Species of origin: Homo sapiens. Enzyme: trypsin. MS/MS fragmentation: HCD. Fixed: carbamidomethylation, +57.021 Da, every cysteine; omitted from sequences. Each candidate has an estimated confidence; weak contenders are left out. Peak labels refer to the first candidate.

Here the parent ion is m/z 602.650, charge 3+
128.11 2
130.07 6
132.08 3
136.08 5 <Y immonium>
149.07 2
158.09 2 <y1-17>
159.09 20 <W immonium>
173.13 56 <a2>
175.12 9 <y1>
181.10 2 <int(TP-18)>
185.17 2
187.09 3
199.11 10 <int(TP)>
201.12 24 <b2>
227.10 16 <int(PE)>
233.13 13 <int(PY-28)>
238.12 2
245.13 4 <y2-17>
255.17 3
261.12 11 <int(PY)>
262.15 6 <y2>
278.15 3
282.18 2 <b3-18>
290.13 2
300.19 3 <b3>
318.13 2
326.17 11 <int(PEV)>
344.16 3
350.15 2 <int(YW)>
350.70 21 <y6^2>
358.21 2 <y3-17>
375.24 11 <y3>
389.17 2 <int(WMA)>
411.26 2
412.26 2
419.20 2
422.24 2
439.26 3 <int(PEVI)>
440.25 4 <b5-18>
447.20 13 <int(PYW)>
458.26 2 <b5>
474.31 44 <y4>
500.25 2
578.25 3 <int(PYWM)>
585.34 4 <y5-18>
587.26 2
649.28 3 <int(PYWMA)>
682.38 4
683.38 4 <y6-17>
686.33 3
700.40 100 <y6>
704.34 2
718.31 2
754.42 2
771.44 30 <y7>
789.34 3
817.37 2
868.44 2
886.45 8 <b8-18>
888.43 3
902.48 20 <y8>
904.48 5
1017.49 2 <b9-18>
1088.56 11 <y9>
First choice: SLVGTPYWMAPEVISR [confident]
Monoisotopic mass: 1804.9182 Da; Cleavages seen: 11 of 15; Residues whose order the peaks leave open: S1-L2, G4-T5, P6-Y7, P11-E12